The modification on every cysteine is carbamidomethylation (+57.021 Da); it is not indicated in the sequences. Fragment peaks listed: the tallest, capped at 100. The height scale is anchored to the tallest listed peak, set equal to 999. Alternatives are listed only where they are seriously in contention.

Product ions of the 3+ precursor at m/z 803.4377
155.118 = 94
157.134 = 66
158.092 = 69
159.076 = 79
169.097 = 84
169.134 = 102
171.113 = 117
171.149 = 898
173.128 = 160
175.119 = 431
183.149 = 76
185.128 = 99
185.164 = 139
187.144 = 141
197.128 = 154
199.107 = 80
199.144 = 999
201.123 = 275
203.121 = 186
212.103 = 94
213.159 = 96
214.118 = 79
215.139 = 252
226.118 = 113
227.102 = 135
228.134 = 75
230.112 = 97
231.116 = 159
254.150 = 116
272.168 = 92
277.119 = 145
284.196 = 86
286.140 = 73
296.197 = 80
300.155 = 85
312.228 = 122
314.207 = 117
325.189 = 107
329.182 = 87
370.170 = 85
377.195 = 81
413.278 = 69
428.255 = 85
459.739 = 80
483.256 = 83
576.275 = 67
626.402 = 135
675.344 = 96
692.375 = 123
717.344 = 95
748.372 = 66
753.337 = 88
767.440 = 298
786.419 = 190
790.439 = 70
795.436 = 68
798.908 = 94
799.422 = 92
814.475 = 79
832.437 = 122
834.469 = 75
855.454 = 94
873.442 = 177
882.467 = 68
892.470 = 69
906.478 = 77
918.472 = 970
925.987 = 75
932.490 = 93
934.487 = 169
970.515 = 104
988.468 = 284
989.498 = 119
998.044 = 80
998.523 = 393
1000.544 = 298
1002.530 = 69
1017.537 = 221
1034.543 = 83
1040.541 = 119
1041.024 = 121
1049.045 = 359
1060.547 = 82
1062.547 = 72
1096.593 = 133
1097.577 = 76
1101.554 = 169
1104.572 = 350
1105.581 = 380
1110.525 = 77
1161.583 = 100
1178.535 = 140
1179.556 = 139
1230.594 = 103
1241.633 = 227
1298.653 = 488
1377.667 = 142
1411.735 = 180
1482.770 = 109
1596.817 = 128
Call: VVITGAGTINALGHSVPETLTAMR (very strong, 99%)
PTMs: none
Chemical formula: C104H178N30O33S
Calculated monoisotopic mass: 2407.2893 Da
Matched intensity: 59%
Backbone bonds with an ion: 16 of 23
Observed mass: 2407.291 Da
What each peak is:
- 157.134: internal AL-CO
- 158.092: y1-NH3
- 159.076: internal TG
- 169.134: internal VP-CO
- 171.113: internal LG
- 171.149: a2
- 175.119: y1
- 185.128: internal AL
- 185.164: internal VI-CO
- 187.144: internal IT-CO
- 197.128: internal VP
- 199.107: internal PE-CO
- 199.144: b2
- 212.103: internal TGA-H2O
- 213.159: internal VI
- 215.139: internal IT
- 227.102: internal PE
- 228.134: internal IN
- 230.112: internal TGA
- 231.116: y4-NH3 2+
- 296.197: internal VIT-H2O
- 312.228: b3
- 314.207: internal VIT
- 329.182: internal TIN
- 377.195: y3
- 413.278: b4
- 459.739: y8 2+
- 675.344: y6-NH3
- 692.375: y6
- 798.908: y15 2+
- 855.454: y16 2+
- 918.472: y8
- 934.487: y18 2+
- 998.523: y20 2+
- 1017.537: y9
- 1049.045: y21 2+
- 1104.572: y10
- 1105.581: y22 2+
- 1241.633: y11
- 1298.653: y12
- 1411.735: y13
- 1482.770: y14
- 1596.817: y15

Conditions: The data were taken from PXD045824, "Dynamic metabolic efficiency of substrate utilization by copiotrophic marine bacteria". Species listed for the study: Alteromonas macleodii and Ruegeria pomeroyi DSS-3. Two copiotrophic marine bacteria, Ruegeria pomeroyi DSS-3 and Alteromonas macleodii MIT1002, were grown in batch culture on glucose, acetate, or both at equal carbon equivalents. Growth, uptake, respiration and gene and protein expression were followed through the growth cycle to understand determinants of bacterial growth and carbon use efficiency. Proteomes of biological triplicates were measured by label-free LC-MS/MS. Conditions of this sample: strain: DSS-3; material: cells; medium: glucose + acetate. Digestion was done with trypsin. MS/MS acquired on Orbitrap Fusion.